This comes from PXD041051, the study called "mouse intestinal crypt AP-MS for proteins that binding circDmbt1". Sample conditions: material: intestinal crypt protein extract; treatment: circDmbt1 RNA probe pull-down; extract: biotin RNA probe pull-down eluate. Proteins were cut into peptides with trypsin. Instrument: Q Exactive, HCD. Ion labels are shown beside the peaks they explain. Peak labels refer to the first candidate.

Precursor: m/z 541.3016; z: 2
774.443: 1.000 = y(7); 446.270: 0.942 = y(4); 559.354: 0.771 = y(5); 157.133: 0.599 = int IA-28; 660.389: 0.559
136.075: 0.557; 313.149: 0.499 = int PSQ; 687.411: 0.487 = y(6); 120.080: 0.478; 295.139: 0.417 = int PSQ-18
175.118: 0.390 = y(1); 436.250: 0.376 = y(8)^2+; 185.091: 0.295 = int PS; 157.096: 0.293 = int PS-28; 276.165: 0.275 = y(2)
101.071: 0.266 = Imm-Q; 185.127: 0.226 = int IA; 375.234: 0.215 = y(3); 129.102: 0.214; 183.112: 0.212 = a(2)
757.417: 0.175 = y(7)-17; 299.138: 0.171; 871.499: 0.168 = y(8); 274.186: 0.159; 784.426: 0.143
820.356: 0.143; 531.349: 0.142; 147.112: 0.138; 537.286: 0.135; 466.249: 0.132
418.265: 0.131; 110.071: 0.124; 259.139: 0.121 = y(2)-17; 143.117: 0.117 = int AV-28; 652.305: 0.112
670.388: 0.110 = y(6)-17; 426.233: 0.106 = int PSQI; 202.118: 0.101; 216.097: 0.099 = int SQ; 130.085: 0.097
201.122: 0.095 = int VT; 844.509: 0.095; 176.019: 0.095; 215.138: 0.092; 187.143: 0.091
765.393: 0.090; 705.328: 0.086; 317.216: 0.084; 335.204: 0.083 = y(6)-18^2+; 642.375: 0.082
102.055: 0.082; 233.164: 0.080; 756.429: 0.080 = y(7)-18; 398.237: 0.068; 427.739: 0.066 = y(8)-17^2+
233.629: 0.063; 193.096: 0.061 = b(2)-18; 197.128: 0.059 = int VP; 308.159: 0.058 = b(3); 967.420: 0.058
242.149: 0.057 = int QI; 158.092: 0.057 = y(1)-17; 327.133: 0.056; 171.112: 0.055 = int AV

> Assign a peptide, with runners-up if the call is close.
(pyro)-QVPSQIAVTR
Est. probability: 99%
Alternatives: -

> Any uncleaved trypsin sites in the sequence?
None present.

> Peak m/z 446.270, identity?
The ion y(4) accounts for m/z 446.270: the last 4 residues (AVTR), charge 1+.

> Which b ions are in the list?
b3.

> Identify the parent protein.
Leucine-rich PPR motif-containing protein, mitochondrial (Lrpprc, Q6PB66), residues 1134 to 1143.